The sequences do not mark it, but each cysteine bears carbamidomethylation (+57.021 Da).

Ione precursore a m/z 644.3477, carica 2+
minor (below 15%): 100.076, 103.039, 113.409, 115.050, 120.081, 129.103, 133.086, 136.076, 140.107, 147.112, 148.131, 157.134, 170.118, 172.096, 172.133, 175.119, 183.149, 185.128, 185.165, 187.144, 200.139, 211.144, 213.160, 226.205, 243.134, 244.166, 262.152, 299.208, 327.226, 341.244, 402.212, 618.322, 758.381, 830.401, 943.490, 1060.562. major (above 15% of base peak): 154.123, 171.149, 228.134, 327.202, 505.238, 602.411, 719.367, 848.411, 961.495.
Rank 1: [Carbamyl]-ALVLETLNESR
Probability: 85%
Alternatives: n/a
Elemental formula: C54H94N16O20
Theoretical neutral mass: 1286.6830 Da
Cleavages seen: 9 of 10
Neutral mass: 1286.681 Da
Order not shown by the fragments: N8-E9
Peak assignments: 115.050 (b1) | 175.119 (y1) | 185.165 (internal LV-CO) | 200.139 (a2) | 213.160 (internal LV) | 228.134 (b2) | 243.134 (internal LE) | 262.152 (y2) | 299.208 (a3) | 327.202 (b3) | 505.238 (y4) | 618.322 (y5) | 719.367 (y6) | 830.401 (y7-H2O) | 848.411 (y7) | 943.490 (y8-H2O) | 961.495 (y8) | 1060.562 (y9)

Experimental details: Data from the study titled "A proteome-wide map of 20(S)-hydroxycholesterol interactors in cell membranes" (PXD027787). Organism(s): Mus musculus. Conditions of this sample: strain: NIH3T3; material: cell lysate; extract: biotinylated 20(S)-hydroxycholesterol probe pulldown. Proteins were cut into peptides with trypsin. Precursor fragmentation: HCD.